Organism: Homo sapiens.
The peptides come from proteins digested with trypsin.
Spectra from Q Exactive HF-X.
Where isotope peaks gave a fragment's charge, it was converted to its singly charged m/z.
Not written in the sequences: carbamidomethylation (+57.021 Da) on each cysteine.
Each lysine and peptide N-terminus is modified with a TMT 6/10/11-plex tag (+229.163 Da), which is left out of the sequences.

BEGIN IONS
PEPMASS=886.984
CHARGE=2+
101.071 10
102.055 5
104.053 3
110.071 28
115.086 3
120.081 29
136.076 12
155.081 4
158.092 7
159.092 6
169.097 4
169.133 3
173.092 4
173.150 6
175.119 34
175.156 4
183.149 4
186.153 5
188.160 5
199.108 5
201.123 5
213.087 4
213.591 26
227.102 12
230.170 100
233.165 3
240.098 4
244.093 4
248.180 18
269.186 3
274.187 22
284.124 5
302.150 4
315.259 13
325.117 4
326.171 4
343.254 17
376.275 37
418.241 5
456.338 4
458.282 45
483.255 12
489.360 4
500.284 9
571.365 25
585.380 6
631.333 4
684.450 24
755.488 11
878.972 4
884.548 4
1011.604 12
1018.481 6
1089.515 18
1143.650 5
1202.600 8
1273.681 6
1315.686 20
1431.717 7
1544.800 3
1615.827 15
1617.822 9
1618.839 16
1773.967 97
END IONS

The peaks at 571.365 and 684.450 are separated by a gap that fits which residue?
Here the gap is 113.085, a match for leucine or isoleucine (L/I) with its residue mass of 113.084.

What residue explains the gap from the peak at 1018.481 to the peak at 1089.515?
It works out to 71.034, which fits alanine (A) (residue mass 71.037).

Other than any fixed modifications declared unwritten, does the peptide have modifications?
None to report.

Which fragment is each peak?
m/z 175.119: y1
m/z 274.187: y2
m/z 500.284: y4
m/z 1018.481: y8
m/z 1089.515: y9
m/z 1202.600: y10
m/z 1315.686: y11
m/z 343.254: b1
m/z 458.282: b2
m/z 571.365: b3
m/z 684.450: b4
m/z 755.488: b5
m/z 1011.604: b7
m/z 1273.681: b9
m/z 158.092: y1-NH3
m/z 483.255: y4-NH3
m/z 315.259: a1
m/z 326.171: PEV internal
m/z 101.071: Imm-Q
m/z 102.055: Imm-E
m/z 104.053: Imm-M
m/z 230.170: tag ion

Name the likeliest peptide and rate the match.
LDLIAQQMMPEVR [0.99]